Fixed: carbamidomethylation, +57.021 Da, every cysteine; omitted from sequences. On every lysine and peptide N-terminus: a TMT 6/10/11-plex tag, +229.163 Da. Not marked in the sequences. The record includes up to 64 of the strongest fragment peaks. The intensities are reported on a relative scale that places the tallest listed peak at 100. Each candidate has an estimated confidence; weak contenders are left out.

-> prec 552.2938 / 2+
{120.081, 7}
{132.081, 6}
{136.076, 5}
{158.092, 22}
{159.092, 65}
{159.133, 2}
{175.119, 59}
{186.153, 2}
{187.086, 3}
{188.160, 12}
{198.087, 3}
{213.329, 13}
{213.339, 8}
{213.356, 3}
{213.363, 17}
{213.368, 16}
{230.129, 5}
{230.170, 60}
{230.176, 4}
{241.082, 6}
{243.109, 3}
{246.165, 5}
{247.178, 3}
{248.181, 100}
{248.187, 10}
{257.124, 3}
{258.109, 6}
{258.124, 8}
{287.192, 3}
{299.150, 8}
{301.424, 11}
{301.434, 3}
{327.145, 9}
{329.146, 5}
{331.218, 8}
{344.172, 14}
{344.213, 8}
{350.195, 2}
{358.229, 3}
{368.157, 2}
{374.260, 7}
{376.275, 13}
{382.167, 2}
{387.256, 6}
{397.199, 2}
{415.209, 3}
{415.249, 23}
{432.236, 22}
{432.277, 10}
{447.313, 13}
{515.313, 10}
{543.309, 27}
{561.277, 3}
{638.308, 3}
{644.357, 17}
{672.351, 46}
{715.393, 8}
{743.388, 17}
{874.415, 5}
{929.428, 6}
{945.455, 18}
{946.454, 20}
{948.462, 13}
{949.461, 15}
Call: GGAQEAWR (confident, 99%)
Mods: only the fixed ones
Molecular formula: C45[13C]4H75N14[15N]O14
Precursor mass error: +0.7 ppm
Protein match: NACHT domain- and WD repeat-containing protein 1 (Nwd1, A6H603)
Location: 144-151
Species: Mus musculus
Observed mass: 1102.573 Da
Fragment ions:
mz,ion
175.119,y1+
432.236,y3+
561.277,y4+
287.192,b1+
344.213,b2+
415.249,b3+
543.309,b4+
672.351,b5+
743.388,b6+
158.092,y1-NH3+
344.172,y2-NH3+
415.209,y3-NH3+
387.256,a3+
515.313,a4+
644.357,a5+
715.393,a6+
257.124,int. GAQ
329.146,int. AQE
159.092,imm W
230.170,intact tag

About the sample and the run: The sample derives from Mus musculus. Sample details: run type: fraction series; material: hippocampus; time: 12 months of age; extract: RIPA-insoluble fraction (8 M urea, 2% SDS); tmt mix: wild type and N40K transgenic; fraction: 30. Digestion protease: trypsin. Instrument = Q Exactive HF; fragmentation = HCD.